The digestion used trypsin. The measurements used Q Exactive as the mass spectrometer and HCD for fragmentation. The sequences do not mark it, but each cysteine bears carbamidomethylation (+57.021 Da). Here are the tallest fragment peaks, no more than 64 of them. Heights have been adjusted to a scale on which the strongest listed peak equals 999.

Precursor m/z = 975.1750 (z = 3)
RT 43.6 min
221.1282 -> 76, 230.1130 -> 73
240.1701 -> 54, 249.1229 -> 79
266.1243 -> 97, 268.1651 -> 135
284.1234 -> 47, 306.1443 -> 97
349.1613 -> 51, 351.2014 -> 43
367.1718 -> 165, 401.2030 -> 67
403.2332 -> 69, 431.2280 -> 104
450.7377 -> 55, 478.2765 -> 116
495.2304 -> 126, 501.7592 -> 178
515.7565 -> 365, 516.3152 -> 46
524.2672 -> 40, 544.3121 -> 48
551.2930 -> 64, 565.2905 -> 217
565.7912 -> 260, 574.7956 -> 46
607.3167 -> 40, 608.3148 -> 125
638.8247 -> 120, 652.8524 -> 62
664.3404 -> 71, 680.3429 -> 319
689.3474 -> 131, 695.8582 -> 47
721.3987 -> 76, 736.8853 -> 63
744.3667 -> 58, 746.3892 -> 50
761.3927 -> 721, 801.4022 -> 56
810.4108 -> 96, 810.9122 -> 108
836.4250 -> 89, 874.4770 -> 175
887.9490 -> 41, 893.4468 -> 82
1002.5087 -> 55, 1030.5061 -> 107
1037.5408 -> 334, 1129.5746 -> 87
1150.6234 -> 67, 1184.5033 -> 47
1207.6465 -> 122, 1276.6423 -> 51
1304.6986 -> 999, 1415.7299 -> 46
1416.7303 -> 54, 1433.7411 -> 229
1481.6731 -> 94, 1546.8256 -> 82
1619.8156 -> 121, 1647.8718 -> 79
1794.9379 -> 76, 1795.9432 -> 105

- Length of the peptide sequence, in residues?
  26 residues.

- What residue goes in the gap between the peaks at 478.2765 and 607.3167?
  The peaks are 129.0402 apart, matching glutamate (E) with residue mass 129.0426.

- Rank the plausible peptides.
  TQHQLIDGHVFTIEPGIYLPGEFGVR
Estimated confidence: near certain

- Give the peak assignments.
  221.1282 -> int. FT-CO | 230.1130 -> b2 | 249.1229 -> int. FT | 266.1243 -> int. QH | 268.1651 -> int. PGI | 284.1234 -> int. EPG | 349.1613 -> b3-H2O | 367.1718 -> b3 | 431.2280 -> int. PGIY | 478.2765 -> y4 | 495.2304 -> b4 | 515.7565 -> b9^2 | 544.3121 -> int. PGIYL | 565.2905 -> b10^2 | 565.7912 -> b10^2+i | 607.3167 -> y5 | 608.3148 -> b5 | 638.8247 -> b11^2 | 652.8524 -> y12^2 | 664.3404 -> y6 | 680.3429 -> b12-H2O^2 | 689.3474 -> b12^2 | 721.3987 -> b6 | 736.8853 -> b13-H2O^2 | 744.3667 -> y7-NH3 | 761.3927 -> y7 | 801.4022 -> b14-H2O^2 | 810.4108 -> b14^2 | 810.9122 -> b14^2+i | 836.4250 -> b7 | 874.4770 -> y8 | 893.4468 -> b8 | 1002.5087 -> a9 | 1030.5061 -> b9 | 1037.5408 -> y9 | 1129.5746 -> b10 | 1150.6234 -> y10 | 1207.6465 -> y11 | 1276.6423 -> b11 | 1304.6986 -> y12 | 1415.7299 -> y13-H2O | 1416.7303 -> y13-H2O+i | 1433.7411 -> y13 | 1546.8256 -> y14 | 1619.8156 -> b14 | 1647.8718 -> y15 | 1794.9379 -> y16 | 1795.9432 -> y16+i

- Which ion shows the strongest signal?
  The ion y12 accounts for m/z 1304.6986: the last 12 residues (PGIYLPGEFGVR), charge 1+.

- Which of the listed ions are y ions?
  y4, y5, y6, y7, y8, y9, y10, y11, y12, y13, y14, y15 and y16.

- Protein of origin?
  Proline dipeptidase (COPRO5265_0773, B5Y8M3, Coprothermobacter proteolyticus), residues 296 to 321.